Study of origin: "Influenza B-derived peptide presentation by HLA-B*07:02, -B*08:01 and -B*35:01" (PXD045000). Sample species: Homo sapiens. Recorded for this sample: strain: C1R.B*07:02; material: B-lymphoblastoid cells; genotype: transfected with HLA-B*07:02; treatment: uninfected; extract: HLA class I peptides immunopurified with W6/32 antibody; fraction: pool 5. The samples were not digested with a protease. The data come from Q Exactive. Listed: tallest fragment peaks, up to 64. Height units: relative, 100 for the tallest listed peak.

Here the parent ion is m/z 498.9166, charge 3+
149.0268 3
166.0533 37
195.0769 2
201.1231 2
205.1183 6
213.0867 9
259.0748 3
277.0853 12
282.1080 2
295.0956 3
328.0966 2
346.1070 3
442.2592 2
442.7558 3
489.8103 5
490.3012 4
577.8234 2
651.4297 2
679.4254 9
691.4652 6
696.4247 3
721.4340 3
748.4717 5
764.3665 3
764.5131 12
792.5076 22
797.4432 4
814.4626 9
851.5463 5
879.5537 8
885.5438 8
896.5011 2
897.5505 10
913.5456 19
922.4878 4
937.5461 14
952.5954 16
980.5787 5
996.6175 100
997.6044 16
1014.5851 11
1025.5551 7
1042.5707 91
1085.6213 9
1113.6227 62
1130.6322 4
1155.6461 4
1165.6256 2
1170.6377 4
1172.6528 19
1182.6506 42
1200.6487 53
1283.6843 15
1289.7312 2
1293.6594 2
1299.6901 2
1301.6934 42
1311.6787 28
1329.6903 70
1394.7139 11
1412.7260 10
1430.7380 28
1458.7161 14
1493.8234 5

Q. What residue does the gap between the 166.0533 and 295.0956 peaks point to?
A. Taking the difference yields 129.0423, in agreement with glutamate (E), residue mass 129.0426.

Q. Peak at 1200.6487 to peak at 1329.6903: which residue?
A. Between the peaks lies a gap of 129.0416, matching glutamate (E), for which the residue mass is 129.0426.

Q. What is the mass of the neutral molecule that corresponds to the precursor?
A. M = (m/z − 1.00728) × 3 = 1493.728 Da.

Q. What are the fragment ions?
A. 166.0533: y1, 277.0853: y2-H2O, 295.0956: y2, 797.4432: b7-NH3, 814.4626: b7, 885.5438: a8, 896.5011: b8-NH3, 913.5456: b8, 1014.5851: a9, 1025.5551: b9-NH3, 1042.5707: b9, 1085.6213: a10, 1113.6227: b10, 1172.6528: a11, 1182.6506: b11-H2O, 1200.6487: b11, 1301.6934: a12, 1311.6787: b12-H2O, 1329.6903: b12

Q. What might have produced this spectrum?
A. RPRAVYAVEASEM[Oxidation], probability 0.99